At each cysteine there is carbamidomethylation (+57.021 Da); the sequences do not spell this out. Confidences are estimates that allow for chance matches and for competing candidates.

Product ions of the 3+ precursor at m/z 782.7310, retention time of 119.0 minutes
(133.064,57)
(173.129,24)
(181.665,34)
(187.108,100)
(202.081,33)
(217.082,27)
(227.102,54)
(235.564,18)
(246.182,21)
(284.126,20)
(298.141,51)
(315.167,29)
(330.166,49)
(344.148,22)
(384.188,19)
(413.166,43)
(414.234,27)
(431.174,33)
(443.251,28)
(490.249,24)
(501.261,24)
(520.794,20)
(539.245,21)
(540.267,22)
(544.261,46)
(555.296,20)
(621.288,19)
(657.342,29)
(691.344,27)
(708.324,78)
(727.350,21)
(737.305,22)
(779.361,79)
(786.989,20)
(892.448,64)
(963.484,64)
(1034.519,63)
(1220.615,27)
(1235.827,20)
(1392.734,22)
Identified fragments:
246.182 y(2)
490.249 y(4)
621.288 y(5)
708.324 y(6)
779.361 y(7)
892.448 y(8)
963.484 y(9)
1034.519 y(10)
1220.615 y(12)
431.174 b(4)
544.261 b(5)
657.342 b(6)
284.126 b(3)-H2O
413.166 b(4)-H2O
187.108 a(2)
217.082 internal-SE
227.102 internal-PE
298.141 internal-PEA
330.166 internal-SEL
344.148 internal-DEV
443.251 internal-SELL
Matches:
1) DVSELLPEATASVAALASMDEVK 99%
Modifications: none
Formula: C100H168N24O38S
Theoretical neutral mass: 2345.1672 Da
Error: +1.7 ppm
Cleavages seen: 12 of 22
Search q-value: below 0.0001
Protein match: Probable oxidoreductase (Rv1751, O65936)
Position in protein: 293-315
Observed mass: 2345.171 Da

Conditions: Derived from Mycobacterium tuberculosis H37Rv. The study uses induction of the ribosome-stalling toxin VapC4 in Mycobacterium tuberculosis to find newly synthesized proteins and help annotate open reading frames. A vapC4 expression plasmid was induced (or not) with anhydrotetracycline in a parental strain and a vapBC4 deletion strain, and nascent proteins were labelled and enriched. Enzyme used for proteolysis: trypsin. Instrument of acquisition: Orbitrap Eclipse.